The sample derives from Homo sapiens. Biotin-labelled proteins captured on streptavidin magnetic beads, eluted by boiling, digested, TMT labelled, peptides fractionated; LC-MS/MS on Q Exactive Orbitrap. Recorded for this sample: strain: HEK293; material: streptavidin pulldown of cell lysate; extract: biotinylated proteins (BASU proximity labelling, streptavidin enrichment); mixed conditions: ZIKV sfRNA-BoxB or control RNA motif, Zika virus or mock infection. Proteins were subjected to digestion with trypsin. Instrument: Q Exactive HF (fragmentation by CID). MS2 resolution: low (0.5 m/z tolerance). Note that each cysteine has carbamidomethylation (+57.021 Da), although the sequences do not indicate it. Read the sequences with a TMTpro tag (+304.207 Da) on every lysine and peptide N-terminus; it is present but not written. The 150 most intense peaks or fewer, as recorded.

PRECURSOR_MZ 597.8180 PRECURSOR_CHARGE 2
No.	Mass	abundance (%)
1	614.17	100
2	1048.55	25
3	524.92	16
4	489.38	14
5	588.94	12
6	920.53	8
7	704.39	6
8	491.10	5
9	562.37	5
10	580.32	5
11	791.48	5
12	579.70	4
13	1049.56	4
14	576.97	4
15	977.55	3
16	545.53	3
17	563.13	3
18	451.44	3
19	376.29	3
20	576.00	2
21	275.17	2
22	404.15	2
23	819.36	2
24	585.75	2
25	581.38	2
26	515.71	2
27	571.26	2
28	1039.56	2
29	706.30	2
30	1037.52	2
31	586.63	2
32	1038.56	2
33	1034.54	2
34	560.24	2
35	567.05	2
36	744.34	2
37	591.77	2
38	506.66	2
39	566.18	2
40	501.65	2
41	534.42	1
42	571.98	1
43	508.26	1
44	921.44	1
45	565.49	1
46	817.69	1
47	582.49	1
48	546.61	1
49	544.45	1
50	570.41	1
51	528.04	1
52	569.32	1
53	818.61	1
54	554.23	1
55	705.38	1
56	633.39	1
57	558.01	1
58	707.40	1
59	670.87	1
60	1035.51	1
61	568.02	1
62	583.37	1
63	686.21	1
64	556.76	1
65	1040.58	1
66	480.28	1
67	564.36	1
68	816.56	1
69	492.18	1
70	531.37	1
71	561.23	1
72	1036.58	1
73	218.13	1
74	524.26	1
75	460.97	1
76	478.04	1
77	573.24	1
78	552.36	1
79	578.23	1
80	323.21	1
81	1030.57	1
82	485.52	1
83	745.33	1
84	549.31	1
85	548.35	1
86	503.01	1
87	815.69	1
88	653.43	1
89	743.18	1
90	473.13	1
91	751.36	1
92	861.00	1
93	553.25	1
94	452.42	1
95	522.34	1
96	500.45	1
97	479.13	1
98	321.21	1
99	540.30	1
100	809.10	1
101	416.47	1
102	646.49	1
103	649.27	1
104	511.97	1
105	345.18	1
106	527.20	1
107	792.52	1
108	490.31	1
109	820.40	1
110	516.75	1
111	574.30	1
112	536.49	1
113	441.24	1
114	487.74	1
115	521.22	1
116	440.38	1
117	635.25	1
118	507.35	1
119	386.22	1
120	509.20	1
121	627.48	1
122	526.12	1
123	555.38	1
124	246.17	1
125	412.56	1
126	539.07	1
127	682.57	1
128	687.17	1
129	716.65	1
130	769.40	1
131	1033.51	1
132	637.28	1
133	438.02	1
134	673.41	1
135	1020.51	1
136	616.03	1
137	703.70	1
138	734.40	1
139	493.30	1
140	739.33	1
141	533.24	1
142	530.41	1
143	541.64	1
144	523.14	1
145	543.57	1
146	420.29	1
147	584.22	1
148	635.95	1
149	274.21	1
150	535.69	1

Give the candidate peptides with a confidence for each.
1. AIGSASEGAQ 0.99

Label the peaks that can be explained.
ion	m/z
y3	275.17
b1	376.29
y4	404.15
b2	489.38
b2 isotope	490.31
y5	491.10
y5 isotope	492.18
y6	562.37
p-H2O++	588.94
b5	704.39
b5 isotope	705.38
b6	791.48
b6 isotope	792.52
y9	819.36
y9 isotope	820.40
b7	920.53
b7 isotope	921.44
b8	977.55
b9	1048.55
b9 isotope	1049.56

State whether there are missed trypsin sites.
It has none.

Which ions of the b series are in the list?
b1, b2, b5, b6, b7, b8 and b9.

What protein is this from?
Proteasome subunit alpha type-5 (PSMA5, P28066), residues 169 to 178.